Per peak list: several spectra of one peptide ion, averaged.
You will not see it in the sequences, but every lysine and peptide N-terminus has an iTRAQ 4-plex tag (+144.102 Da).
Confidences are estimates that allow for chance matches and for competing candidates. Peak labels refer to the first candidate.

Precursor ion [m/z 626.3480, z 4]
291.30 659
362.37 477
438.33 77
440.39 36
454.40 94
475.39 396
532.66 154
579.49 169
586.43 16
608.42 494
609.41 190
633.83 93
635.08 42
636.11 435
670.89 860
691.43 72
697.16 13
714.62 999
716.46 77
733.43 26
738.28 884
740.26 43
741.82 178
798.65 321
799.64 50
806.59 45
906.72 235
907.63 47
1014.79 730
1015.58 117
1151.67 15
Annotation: 291.30 (y_1), 362.37 (y_2), 475.39 (y_3), 691.43 (y_5), 806.59 (y_6), 579.49 (b_7(2+)), 636.11 (b_8(2+)), 741.82 (b_10(2+)), 906.72 (b_13(2+)), 1014.79 (b_15(2+)), 586.43 (y_4-18), 454.40 (b_5(2+) or y_7(2+)), 798.65 (y_13(2+) or b_11(2+))
Candidates, best first:
1. KFETLSYLPDLTDSELAK (0.99)
Modifications: only the fixed ones
Bond coverage: 8 of 17
Protein match: Ribulose bisphosphate carboxylase small subunit 1A, chloroplastic (RBCS-1A, P10795)
Location: 66-83
Taxon: Arabidopsis thaliana

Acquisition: Organism(s): Arabidopsis thaliana. The peptide ions were fragmented by CID. Low-resolution MS/MS; allow 0.5 m/z on fragment masses.